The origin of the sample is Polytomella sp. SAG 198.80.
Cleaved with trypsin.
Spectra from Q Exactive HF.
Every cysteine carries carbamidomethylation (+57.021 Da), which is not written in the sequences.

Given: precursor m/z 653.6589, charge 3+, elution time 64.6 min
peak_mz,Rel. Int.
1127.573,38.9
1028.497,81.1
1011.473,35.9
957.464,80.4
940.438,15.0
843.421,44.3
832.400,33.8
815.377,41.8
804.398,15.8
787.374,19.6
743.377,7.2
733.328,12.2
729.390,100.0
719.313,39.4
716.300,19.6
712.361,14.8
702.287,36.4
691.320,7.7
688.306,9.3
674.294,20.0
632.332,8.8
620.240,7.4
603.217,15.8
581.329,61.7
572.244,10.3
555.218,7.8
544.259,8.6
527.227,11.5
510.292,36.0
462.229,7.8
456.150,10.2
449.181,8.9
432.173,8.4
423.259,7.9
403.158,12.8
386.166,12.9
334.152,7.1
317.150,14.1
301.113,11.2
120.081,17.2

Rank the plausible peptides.
- VGNDWFLVANDFASYLK (99%)

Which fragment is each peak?
y9 1028.497 | y8 957.464 | y5 581.329 | y7 843.421 | b7-17 815.377 | b6 719.313 | y10 1127.573 | b6-17 702.287 | y4 510.292 | y9-17 1011.473 | b7 832.400 | immonium F 120.081 | a7 804.398 | y8-17 940.438 | b4 386.166 | internal-AND 301.113 | b5 572.244 | internal-DWF 449.181 | y3 423.259 | b5-17 555.218 | a6 691.320 | internal-WF 334.152